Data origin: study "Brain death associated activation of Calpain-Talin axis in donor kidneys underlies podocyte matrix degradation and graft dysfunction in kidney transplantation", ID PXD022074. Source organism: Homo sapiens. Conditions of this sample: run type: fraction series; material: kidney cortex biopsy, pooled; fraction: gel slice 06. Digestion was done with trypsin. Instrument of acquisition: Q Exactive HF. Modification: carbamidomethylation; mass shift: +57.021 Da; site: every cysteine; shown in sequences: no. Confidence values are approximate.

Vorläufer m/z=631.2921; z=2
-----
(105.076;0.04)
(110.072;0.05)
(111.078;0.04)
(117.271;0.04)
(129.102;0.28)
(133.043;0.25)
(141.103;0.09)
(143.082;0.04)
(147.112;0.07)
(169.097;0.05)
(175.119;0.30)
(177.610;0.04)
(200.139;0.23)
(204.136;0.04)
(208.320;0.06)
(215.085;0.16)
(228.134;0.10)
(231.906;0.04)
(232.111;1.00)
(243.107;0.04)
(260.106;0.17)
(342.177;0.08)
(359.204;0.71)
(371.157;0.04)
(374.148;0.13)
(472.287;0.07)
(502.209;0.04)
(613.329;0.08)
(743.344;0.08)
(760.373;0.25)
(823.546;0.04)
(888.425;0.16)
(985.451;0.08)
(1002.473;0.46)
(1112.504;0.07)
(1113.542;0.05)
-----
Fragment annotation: a2 = 232.111, y3 = 359.204, y8 = 1002.473, y1 = 175.119, a1 = 133.043, y6 = 760.373, b2 = 260.106, y7 = 888.425, b3 = 374.148, y3-NH3 = 342.177, y6-NH3 = 743.344, y8-NH3 = 985.451, y4 = 472.287, NQ internal = 243.107, b4 = 502.209
ID: CVNQQCIPSR (confidence 99%)
Theoretical neutral mass: 1260.5703 Da
Share of listed intensity explained: 70%
Backbone bonds with an ion: 6 of 9
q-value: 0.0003
Order not fixed by the main ion series: C1-V2, Q5-C6, P8-S9